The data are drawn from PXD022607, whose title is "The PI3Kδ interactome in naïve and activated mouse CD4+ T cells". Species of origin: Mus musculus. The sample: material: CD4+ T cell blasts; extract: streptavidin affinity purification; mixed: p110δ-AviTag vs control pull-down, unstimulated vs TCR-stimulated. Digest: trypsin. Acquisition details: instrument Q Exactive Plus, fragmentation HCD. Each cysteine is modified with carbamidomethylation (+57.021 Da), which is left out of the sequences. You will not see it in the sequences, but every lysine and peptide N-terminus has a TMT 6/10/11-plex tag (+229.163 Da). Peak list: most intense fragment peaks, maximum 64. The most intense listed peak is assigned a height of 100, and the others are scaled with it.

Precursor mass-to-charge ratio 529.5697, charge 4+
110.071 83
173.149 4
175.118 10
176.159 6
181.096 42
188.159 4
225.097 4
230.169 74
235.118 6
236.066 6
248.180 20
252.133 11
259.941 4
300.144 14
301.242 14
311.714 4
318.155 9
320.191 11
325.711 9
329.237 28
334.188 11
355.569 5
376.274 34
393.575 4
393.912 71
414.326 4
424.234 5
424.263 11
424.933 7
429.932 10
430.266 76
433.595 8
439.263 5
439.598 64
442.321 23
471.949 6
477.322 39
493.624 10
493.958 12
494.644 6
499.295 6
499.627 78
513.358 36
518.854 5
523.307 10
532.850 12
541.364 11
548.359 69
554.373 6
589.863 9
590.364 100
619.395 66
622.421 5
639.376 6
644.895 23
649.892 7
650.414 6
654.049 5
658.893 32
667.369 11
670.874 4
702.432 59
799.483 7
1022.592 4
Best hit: VIAHGKDHPT[-18.0106]AATK (probable, 90%)
Mods: dehydration on T10
Elemental formula: C87[13C]12H162N23[15N]3O24
Mass error: -3.4 ppm
Intensity explained: 76%
Observed mass: 2114.250 Da
Residues the ladder does not order: G5-K6
Annotation:
y1 376.27
y2 477.32
y3 548.36
y4 619.40
y5 702.43
y6 799.48
b1 329.24
b2 442.32
b3 513.36
b4 650.41
b4(2+) 325.71
b6(2+) 532.85
b6(3+) 355.57
b7(2+) 590.36
b7(3+) 393.91
b8(2+) 658.89
b8(3+) 439.60
b9(3+) 471.95
b10(3+) 499.63
b11(3+) 523.31
b8-H2O(2+) 649.89
a1 301.24
a2 414.33
a4 622.42
int. PT[-18.0106] 181.10
int. HP 235.12
int. PT[-18.0106]A 252.13
int. HPT[-18.0106]-H2O 300.14
int. HPT[-18.0106] 318.16
int. HGKD 667.37
immonium H 110.07
cleaved tag 230.17